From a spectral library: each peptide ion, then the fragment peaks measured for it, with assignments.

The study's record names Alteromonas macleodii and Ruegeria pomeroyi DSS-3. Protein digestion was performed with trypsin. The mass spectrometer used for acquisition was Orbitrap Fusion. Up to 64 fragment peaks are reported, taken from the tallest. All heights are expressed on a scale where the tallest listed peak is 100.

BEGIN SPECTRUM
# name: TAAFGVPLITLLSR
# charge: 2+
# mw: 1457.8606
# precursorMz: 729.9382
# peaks
[1286.781, 5] y12
[1215.748, 9] y11
[1068.677, 22] y10
[1011.658, 5] y9
[972.511, 3]
[915.436, 4]
[912.586, 100] y8
[901.475, 3]
[895.569, 2] y8-NH3
[894.577, 2] y8-H2O
[830.439, 3]
[815.534, 2] y7
[800.409, 3]
[715.410, 2]
[702.449, 4] y6
[653.344, 2]
[650.350, 2]
[600.383, 3]
[589.365, 4] y5
[547.287, 3] b6
[544.274, 2]
[538.357, 2] internal PLITL
[529.276, 4] b6-H2O
[522.305, 3]
[519.293, 3] a6
[456.797, 3] y8^2+
[448.217, 4] b5
[431.218, 2]
[430.207, 10] b5-H2O
[422.241, 2]
[420.224, 3] a5
[413.220, 2]
[407.267, 2]
[400.220, 3]
[387.201, 2]
[382.209, 2]
[359.170, 3]
[347.208, 3]
[324.228, 2] internal PLI
[312.155, 2]
[301.150, 2]
[298.176, 4]
[283.140, 2]
[276.134, 7] internal AFG
[262.150, 2] y2
[258.144, 2]
[244.129, 16] b3
[240.134, 2]
[230.113, 2]
[230.077, 3]
[227.139, 2]
[226.118, 3] b3-H2O
[219.113, 4] internal AF
[213.087, 2]
[211.144, 5] internal PL
[205.097, 2] internal FG
[201.123, 2] internal LS
[199.107, 3]
[191.118, 3] internal AF-CO
[185.128, 2]
[183.149, 3] internal PL-CO
[175.119, 8] y1
[173.092, 20] b2
[169.097, 2]
END SPECTRUM
Chance of being right: 99%

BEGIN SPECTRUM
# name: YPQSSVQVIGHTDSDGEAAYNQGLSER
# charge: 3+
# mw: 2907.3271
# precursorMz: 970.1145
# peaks
[2019.911, 12] y19
[1906.821, 31] y18
[1712.732, 48] y16
[1611.690, 42] y15
[1496.659, 47] y14
[1409.625, 23] y13
[1373.636, 11]
[1325.115, 25] y25^2+ isotope
[1324.622, 11] y25^2+
[1316.105, 33] y25-NH3^2+
[1307.595, 15]
[1294.601, 93] y12
[1260.589, 43] y24^2+
[1252.079, 23] y24-NH3^2+
[1251.594, 13]
[1237.579, 15] y11
[1217.565, 27] y23^2+ isotope
[1217.069, 16] y23^2+
[1173.548, 12] y22^2+
[1115.507, 18] y21-NH3^2+
[1108.536, 79] y10
[1059.988, 12] y20^2+
[1037.499, 89] y9
[1010.454, 22] y19^2+
[966.462, 100] y8
[964.448, 16] precursor-NH3^3+
[953.910, 27] y18^2+
[944.909, 11] y18-H2O^2+
[936.408, 15]
[925.401, 18] y17^2+
[915.764, 16] y26^3+
[910.090, 18]
[904.412, 12]
[900.903, 13] b17^2+
[889.442, 15] b8
[855.392, 11]
[807.872, 11] b15^2+
[803.399, 81] y7
[790.370, 16] b7
[726.360, 17]
[689.356, 34] y6
[644.302, 11] b6-H2O
[627.310, 18] internal PQSSVQ
[613.219, 11]
[598.806, 11] b11^2+
[561.298, 54] y5
[545.233, 12] b5-H2O
[481.240, 13]
[476.214, 18] b4
[402.198, 16] internal QSSV
[400.183, 12] internal PQSS
[391.193, 42] y3
[389.181, 27] b3
[382.171, 13]
[371.170, 13] b3-H2O
[313.150, 41] internal PQS
[261.123, 43] b2
[233.128, 62] a2
[228.135, 15] internal VQ
[226.118, 80] internal PQ
[198.123, 17] internal PQ-CO
[195.087, 19] internal GH
[175.119, 33] y1
[167.092, 11] internal GH-CO
END SPECTRUM
Chance of being right: 99%

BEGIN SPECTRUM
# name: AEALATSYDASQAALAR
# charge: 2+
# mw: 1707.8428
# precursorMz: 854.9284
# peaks
[1535.725, 5]
[1508.767, 4] y15
[1507.710, 4]
[1437.722, 7] y14
[1324.649, 61] y13
[1306.635, 12] y13-H2O
[1280.586, 4]
[1273.579, 9]
[1253.611, 87] y12
[1236.588, 4] y12-NH3
[1235.601, 6] y12-H2O
[1209.583, 4]
[1152.563, 65] y11
[1144.536, 3]
[1141.521, 7]
[1065.530, 40] y10
[1026.480, 6]
[1013.502, 4]
[902.468, 41] y9
[897.451, 5]
[846.905, 10] precursor-NH3^2+ isotope
[846.410, 6] precursor-NH3^2+
[837.898, 3]
[833.400, 5]
[787.441, 37] y8
[716.404, 20] y7
[697.334, 4]
[684.334, 4]
[629.373, 6] y6
[539.282, 3] b6-H2O
[501.314, 10] y5
[468.247, 4]
[456.246, 7] b5
[437.250, 8]
[430.278, 9] y4
[428.250, 7] a5
[411.223, 5]
[385.207, 17] b4
[373.171, 3]
[367.196, 5] b4-H2O
[359.239, 10] y3
[357.213, 17] a4
[355.161, 3]
[343.161, 13]
[340.187, 4]
[339.202, 6]
[327.201, 3] internal AALA
[314.171, 6] internal EAL
[298.139, 7]
[296.162, 5] internal EAL-H2O
[272.172, 4]
[272.124, 100] b3
[268.166, 4]
[257.162, 3]
[256.165, 10] internal ALA
[246.156, 10] y2
[227.102, 4]
[201.087, 67] b2
[185.128, 15] internal AL
[175.119, 26] y1
[173.092, 15] a2
[157.133, 8] internal AL-CO
[155.081, 4]
[152.057, 4]
END SPECTRUM
Chance of being right: 99%

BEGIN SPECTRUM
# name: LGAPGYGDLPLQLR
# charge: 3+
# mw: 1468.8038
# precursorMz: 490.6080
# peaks
[911.530, 5] y8
[739.478, 7] y6
[737.465, 7]
[732.330, 4]
[731.336, 6] b8
[626.397, 100] y5
[609.375, 5] y5-NH3
[609.292, 3]
[570.369, 6]
[561.224, 5]
[559.291, 3] b6
[547.298, 2]
[544.344, 2]
[529.346, 29] y4
[520.311, 3]
[516.207, 2]
[484.323, 3]
[472.183, 3]
[463.074, 5]
[450.245, 2]
[444.188, 8]
[418.209, 3]
[416.261, 29] y3
[415.180, 3]
[403.231, 3]
[399.234, 3] y3-NH3
[396.225, 10] b5
[393.139, 2] internal GYGD
[382.207, 2]
[375.168, 9] internal PGYG
[339.202, 13] b4
[336.118, 5] internal YGD
[324.129, 2]
[318.144, 8] internal PGY
[313.702, 28] y5^2+
[302.096, 2]
[298.140, 6]
[290.149, 3]
[288.202, 19] y2
[276.155, 2]
[272.171, 7]
[271.176, 3] y2-NH3
[260.196, 2]
[258.146, 4]
[244.166, 2]
[242.149, 11] b3
[240.133, 3]
[221.092, 3] internal GY
[211.145, 9] internal LP
[201.123, 7]
[197.128, 6]
[185.128, 3]
[183.149, 16] internal LP-CO
[183.113, 3]
[175.119, 27] y1
[172.108, 9]
[171.149, 5]
[171.112, 19] b2
[167.081, 2]
[159.092, 3]
[159.077, 2]
[158.092, 7] y1-NH3
[157.133, 3]
[155.081, 13] internal PG
END SPECTRUM
Chance of being right: 99%

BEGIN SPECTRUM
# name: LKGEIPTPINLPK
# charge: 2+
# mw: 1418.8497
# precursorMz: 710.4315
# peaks
[1178.677, 39] y11
[1176.701, 6] b11
[1063.608, 8] b10
[992.614, 15] y9
[935.524, 5]
[879.528, 100] y8
[862.511, 9]
[861.519, 7] y8-H2O
[844.453, 4]
[793.389, 6]
[782.475, 6] y7
[749.462, 4]
[739.437, 4] b7
[692.791, 4]
[681.428, 34] y6
[664.402, 4] y6-NH3
[654.391, 14] y12^2+ isotope
[653.889, 11] y12^2+
[636.370, 31] internal PTPINL
[619.349, 12]
[618.360, 9]
[608.378, 6]
[601.337, 4]
[541.334, 23] b5
[524.291, 5]
[523.280, 9]
[513.339, 20] a5
[471.292, 13] y4
[456.245, 29]
[438.278, 15]
[428.250, 42] b4
[410.279, 4]
[410.239, 6] b4-H2O
[409.248, 6]
[400.256, 11] a4
[383.229, 3] y7-NH3^2+
[365.218, 4]
[357.250, 7] y3
[343.161, 26]
[325.186, 25] internal PIN
[325.150, 7]
[315.166, 7] internal KGE
[300.155, 12] internal GEI
[299.207, 6] b3
[297.156, 4] internal KGE-H2O
[272.159, 4]
[270.181, 5]
[244.165, 49] y2
[242.186, 27] b2
[235.108, 4]
[228.134, 3] internal IN
[226.154, 9] y2-H2O
[225.159, 7] b2-NH3
[214.118, 6]
[211.144, 6] internal IP
[199.108, 5] internal PT
[197.165, 9]
[187.071, 6] internal GE
[183.149, 8] internal IP-CO
[175.119, 6]
[175.087, 4]
[173.128, 4]
[171.113, 4] internal PT-CO
[157.097, 4]
END SPECTRUM
Chance of being right: 99%